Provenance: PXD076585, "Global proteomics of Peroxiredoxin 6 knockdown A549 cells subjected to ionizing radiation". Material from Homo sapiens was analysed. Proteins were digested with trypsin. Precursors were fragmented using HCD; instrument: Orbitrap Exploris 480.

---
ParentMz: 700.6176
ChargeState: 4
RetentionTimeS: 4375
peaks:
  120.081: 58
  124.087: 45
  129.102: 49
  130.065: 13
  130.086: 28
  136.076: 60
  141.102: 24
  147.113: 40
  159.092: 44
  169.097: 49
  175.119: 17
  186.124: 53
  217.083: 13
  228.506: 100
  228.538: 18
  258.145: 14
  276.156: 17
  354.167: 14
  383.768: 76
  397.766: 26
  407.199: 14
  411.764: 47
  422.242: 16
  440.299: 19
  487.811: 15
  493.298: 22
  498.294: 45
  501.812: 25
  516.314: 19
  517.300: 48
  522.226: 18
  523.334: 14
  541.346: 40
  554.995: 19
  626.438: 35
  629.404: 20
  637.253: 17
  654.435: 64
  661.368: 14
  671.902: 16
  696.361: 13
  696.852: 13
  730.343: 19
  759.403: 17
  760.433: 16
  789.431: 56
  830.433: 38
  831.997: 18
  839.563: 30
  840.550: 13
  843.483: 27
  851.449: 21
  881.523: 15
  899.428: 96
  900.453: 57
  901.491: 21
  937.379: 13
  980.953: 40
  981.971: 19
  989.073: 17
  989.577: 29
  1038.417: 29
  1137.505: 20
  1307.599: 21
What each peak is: 147.11 y1 +K | 276.16 y2 +E | 407.20 y3 +M | 522.23 y4 +D | 637.25 y5 +D | 937.38 y7 +NW | 1038.42 y8 +T | 899.43 y15^2 | 980.95 y16^2 +Y | 440.30 b4 | 541.35 b5 +T | 654.44 b6 +L | 839.56 b7 +K(cam) | 501.81 b8^2 +Y | 881.52 b15^2 | 989.07 b17^2 +TN | 129.10 y1-H2O | 130.09 y1-NH3 | 258.15 y2-H2O | 523.33 b5-H2O | 411.76 b7-NH3^2 | 493.30 b8-NH3^2 | 626.44 a6 | 696.36 parent-NH3^4 | 136.08 immonium Y | 159.09 immonium W | 989.58 b17^2 13C
Candidate peptides:
* RGILTLK(cam)YPIEHGIITNWDDMEK (90%)
PTMs: carbamidomethylation on K7